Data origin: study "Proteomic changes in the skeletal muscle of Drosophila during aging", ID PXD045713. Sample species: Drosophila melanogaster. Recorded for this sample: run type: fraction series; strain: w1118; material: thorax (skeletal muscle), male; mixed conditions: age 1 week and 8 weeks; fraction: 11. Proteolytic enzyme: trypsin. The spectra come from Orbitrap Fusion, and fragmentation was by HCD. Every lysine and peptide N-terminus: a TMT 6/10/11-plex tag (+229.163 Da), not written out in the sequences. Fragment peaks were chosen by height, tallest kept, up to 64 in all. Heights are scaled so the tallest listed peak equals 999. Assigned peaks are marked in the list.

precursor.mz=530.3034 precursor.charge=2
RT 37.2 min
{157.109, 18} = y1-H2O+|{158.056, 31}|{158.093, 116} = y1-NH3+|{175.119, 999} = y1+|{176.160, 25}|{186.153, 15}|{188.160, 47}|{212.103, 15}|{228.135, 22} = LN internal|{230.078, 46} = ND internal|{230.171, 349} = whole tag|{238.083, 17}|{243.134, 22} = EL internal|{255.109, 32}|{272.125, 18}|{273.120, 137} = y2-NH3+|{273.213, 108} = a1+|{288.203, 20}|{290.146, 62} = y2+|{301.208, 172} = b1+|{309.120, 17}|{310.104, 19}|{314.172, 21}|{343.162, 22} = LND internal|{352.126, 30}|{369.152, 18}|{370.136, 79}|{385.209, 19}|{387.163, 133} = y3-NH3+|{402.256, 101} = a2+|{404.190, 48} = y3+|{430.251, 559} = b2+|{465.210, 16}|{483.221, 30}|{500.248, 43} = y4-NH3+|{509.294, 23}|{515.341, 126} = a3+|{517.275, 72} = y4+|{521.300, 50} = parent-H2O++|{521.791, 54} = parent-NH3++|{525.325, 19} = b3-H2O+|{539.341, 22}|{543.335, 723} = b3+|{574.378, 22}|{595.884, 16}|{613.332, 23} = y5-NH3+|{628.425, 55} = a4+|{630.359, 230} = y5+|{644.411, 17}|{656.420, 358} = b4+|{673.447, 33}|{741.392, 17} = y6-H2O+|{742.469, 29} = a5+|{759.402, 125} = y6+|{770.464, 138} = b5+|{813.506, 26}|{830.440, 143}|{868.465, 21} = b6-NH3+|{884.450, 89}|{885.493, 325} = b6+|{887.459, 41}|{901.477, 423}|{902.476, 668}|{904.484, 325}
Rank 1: AELLNDR (confident, 99%)
Chemical formula: C42[13C]4H79N12[15N]O15
Share of listed intensity explained: 70%
Bonds covered: 6 of 6
Organism: Drosophila melanogaster